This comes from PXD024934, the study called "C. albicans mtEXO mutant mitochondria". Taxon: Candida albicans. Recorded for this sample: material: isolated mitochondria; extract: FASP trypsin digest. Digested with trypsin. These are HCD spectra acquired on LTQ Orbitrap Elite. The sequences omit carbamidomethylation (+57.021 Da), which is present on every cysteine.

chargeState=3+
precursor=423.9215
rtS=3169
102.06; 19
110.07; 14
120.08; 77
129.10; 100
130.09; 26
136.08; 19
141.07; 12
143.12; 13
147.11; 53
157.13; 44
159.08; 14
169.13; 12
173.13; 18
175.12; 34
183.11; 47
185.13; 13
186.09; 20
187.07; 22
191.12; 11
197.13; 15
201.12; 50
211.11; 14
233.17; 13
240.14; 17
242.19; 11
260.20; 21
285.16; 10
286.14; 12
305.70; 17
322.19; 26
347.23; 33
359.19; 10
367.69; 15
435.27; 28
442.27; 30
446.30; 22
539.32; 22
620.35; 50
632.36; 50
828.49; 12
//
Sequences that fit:
* ALKEPVGEVSLK: almost certain, 99%
PTMs: none | Monoisotopic mass: 1268.7340 Da | Intensity explained: 45% | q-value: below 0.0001 | Species: Candida albicans | Measured neutral mass: 1268.743 Da | Residues the ladder does not order: A1-L2, K3-E4, G7-E8
Ions assigned: 102.06 [Imm-E]; 129.10 [y1-18]; 130.09 [y1-17]; 147.11 [y1]; 157.13 [a2]; 185.13 [b2]; 242.19 [y2-18]; 260.20 [y2]; 286.14 [internal-VGE]; 347.23 [y3]; 442.27 [b4]; 446.30 [y4]; 539.32 [b5]; 632.36 [y6]; 828.49 [y8]